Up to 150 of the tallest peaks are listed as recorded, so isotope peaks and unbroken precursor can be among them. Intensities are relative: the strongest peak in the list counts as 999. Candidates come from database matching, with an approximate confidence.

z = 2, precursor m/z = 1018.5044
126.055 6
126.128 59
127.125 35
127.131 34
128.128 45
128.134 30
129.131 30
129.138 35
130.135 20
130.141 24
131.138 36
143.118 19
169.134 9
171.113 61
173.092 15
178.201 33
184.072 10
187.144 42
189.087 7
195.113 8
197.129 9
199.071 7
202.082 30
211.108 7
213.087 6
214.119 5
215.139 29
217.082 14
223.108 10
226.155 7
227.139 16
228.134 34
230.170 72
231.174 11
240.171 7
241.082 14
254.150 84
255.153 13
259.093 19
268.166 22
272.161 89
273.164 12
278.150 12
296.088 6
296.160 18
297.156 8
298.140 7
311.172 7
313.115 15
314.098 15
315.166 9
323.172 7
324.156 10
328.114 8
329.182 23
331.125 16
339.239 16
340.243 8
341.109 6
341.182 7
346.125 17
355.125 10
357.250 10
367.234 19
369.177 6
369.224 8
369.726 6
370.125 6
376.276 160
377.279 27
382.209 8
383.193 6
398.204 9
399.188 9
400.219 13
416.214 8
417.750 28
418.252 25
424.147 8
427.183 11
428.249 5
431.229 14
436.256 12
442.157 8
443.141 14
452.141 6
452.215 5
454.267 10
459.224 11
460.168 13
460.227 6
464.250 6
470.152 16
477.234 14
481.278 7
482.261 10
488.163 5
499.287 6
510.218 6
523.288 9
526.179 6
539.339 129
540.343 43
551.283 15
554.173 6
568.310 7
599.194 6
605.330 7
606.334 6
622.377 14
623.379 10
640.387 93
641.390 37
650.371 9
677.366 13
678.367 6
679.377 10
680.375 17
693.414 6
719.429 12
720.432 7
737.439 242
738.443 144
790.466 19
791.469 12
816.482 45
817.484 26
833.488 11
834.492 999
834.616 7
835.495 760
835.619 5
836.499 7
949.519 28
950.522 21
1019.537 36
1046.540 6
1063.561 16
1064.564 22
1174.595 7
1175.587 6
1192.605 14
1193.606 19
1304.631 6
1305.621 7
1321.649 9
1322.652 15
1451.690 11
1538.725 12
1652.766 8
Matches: {"VATLNSEEENDPPTYK[TMT6plex]": 0.99}
Modified residues: a TMT 6/10/11-plex tag on K16
Chemical formula: C85[13C]4H139N20[15N]O33
Error: -0.3 ppm
Bond coverage: 12 of 15
Organism: Mus musculus
Fragment assignments: [(126.128, "reporter"), (127.125, "reporter"), (127.131, "reporter"), (128.128, "reporter"), (128.134, "reporter"), (129.131, "reporter"), (129.138, "reporter"), (130.135, "reporter"), (130.141, "reporter"), (131.138, "reporter"), (143.118, "a2+"), (171.113, "b2+"), (173.092, "internal AT"), (184.072, "internal NS-H2O"), (187.144, "internal TL-CO"), (189.087, "internal SE-CO"), (195.113, "internal PP"), (197.129, "internal TL-H2O"), (199.071, "internal SE-H2O"), (202.082, "internal NS"), (213.087, "internal DP"), (215.139, "internal TL"), (217.082, "internal SE"), (228.134, "internal LN"), (230.170, "cleaved tag"), (231.174, "cleaved tag M+1"), (241.082, "internal EE-H2O"), (254.150, "b3-H2O+"), (255.153, "b3-H2O+ M+1"), (259.093, "internal EE"), (272.161, "b3+"), (273.164, "b3+ M+1"), (278.150, "internal PPT-H2O"), (296.160, "internal PPT"), (297.156, "internal LNS-H2O"), (311.172, "internal TLN-H2O"), (313.115, "internal NSE-H2O"), (315.166, "internal LNS"), (328.114, "internal SEE-H2O"), (329.182, "internal TLN"), (331.125, "internal NSE"), (346.125, "internal SEE"), (367.234, "b4-H2O+"), (376.276, "y1+"), (377.279, "y1+ M+1"), (400.219, "internal ATLN"), (416.214, "internal TLNS"), (459.224, "internal PPTY"), (460.168, "internal NSEE"), (460.227, "internal PPTY M+1"), (481.278, "b5-H2O+"), (482.261, "b5-NH3+"), (488.163, "internal EEND"), (499.287, "b5+"), (539.339, "y2+"), (540.343, "y2+ M+1"), (568.310, "b6-H2O+"), (622.377, "y3-H2O+"), (623.379, "y3-H2O+ M+1"), (640.387, "y3+"), (641.390, "y3+ M+1"), (719.429, "y4-H2O+"), (720.432, "y4-H2O+ M+1"), (737.439, "y4+"), (738.443, "y4+ M+1"), (816.482, "y5-H2O+"), (817.484, "y5-H2O+ M+1"), (834.492, "y5+"), (835.495, "y5+ M+1"), (836.499, "y5+ M+2"), (949.519, "y6+"), (950.522, "y6+ M+1"), (1046.540, "y7-NH3+"), (1063.561, "y7+"), (1174.595, "y8-H2O+"), (1192.605, "y8+"), (1193.606, "y8+ M+1"), (1304.631, "y9-NH3+"), (1321.649, "y9+")]

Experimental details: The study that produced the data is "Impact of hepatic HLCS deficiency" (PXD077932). Sample organism: Mus musculus. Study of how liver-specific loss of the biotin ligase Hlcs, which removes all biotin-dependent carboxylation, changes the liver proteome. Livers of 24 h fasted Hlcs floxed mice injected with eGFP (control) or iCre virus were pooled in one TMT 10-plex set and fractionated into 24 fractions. The sample: run type: fraction series; material: liver; genotype: Hlcs floxed; time: 24 h fasted; tmt mix: eGFP-injected control and iCre-injected Hlcs liver knockout; fraction: 5. Proteins were proteolysed with trypsin. Run on Orbitrap Fusion Lumos, fragmented with HCD.